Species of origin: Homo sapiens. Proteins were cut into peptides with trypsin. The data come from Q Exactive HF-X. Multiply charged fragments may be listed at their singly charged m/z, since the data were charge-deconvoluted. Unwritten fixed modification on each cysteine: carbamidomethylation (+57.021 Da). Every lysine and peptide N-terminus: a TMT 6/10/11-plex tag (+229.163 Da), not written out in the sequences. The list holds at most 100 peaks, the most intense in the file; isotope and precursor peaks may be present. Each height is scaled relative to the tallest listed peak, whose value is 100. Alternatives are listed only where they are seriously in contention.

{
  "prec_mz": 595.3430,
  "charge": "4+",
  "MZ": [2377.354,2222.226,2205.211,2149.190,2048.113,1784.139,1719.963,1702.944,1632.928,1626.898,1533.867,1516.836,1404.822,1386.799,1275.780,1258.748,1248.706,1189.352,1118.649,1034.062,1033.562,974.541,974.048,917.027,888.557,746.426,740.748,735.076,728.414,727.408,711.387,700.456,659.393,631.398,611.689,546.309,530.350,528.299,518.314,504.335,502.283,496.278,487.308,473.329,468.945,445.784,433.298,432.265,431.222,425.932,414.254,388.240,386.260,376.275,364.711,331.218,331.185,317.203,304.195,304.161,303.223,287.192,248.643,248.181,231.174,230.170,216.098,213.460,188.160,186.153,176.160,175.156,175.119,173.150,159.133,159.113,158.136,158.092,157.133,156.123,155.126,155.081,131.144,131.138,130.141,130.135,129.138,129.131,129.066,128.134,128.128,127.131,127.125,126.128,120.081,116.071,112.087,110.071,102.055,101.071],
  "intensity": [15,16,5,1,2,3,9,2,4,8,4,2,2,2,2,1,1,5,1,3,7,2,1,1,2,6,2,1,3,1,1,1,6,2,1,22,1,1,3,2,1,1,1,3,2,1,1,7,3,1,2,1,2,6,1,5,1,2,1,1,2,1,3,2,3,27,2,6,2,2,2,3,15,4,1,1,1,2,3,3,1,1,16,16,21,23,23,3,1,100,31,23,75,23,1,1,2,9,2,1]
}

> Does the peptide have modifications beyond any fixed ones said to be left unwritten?
None.

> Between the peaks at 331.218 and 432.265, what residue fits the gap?
The step is 101.047; threonine (T) has residue mass 101.048 and matches it.

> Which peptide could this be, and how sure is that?
TTNLSVEEQKEKER (99%)

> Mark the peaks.
175.119 [y1] | 304.161 [y2] | 1275.780 [y6] | 425.932 [y6^3] | 1404.822 [y7] | 468.945 [y7^3] | 1533.867 [y8] | 1632.928 [y9] | 1719.963 [y10] | 917.027 [y11^2] | 611.689 [y11^3] | 974.048 [y12^2] | 331.218 [b1] | 432.265 [b2] | 546.309 [b3] | 659.393 [b4] | 746.426 [b5] | 974.541 [b7] | 158.092 [y1-NH3] | 1258.748 [y6-NH3] | 1386.799 [y7-H2O] | 1516.836 [y8-NH3] | 1702.944 [y10-NH3] | 414.254 [b2-H2O] | 528.299 [b3-H2O] | 728.414 [b5-H2O] | 303.223 [a1] | 518.314 [a3] | 631.398 [a4] | 101.071 [imm(Q)] | 102.055 [imm(E)] | 112.087 [imm(R-NH3)] | 230.170 [cleaved tag] | 126.128 [tag reporter] | 127.125 [tag reporter] | 127.131 [tag reporter] | 128.128 [tag reporter] | 128.134 [tag reporter] | 129.131 [tag reporter] | 129.138 [tag reporter] | 130.135 [tag reporter] | 130.141 [tag reporter] | 131.138 [tag reporter] | 131.144 [tag reporter] | 231.174 [cleaved tag iso1]

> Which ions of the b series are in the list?
b1, b2, b3, b4, b5 and b7.

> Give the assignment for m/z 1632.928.
The peak at m/z 1632.928 is the ion y9, which here means the last 9 residues (VEEQKEKER), charge 1+.

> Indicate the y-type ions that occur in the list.
y1, y2, y6, y7, y8, y9, y10, y11 and y12.